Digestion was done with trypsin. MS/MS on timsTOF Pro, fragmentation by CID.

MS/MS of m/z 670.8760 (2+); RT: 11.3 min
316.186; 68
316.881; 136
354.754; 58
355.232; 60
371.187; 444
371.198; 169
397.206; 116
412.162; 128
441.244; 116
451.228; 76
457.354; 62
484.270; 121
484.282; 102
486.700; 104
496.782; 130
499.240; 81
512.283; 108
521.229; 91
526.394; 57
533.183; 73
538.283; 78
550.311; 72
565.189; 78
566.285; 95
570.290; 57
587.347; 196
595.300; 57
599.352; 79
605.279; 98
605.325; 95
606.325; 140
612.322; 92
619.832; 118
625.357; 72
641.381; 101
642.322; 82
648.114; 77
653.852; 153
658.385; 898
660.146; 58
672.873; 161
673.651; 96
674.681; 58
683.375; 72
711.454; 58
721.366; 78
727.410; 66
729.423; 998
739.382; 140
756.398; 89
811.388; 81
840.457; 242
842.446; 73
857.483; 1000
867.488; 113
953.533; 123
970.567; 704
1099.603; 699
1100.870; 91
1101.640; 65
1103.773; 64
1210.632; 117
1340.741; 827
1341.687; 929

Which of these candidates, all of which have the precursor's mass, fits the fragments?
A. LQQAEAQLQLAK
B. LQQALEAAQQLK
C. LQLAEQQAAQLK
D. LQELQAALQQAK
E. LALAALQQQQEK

Option: D; peptide: LQELQAALQQAK. b and y ion matches: 4 for A, 6 for B, 5 for C, 11 for D and 0 for E.

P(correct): 99%
Annotation:
587.347,y5
658.385,y6
729.423,y7
857.483,y8
970.567,y9
1099.603,y10
550.311,y10^2+
371.198,b3
484.282,b4
683.375,b6
867.488,b8
840.457,y8-NH3
953.533,y9-NH3
1210.632,y11-NH3
605.325,y11-H2O^2+
595.300,b5-NH3
441.244,int(ALQQ)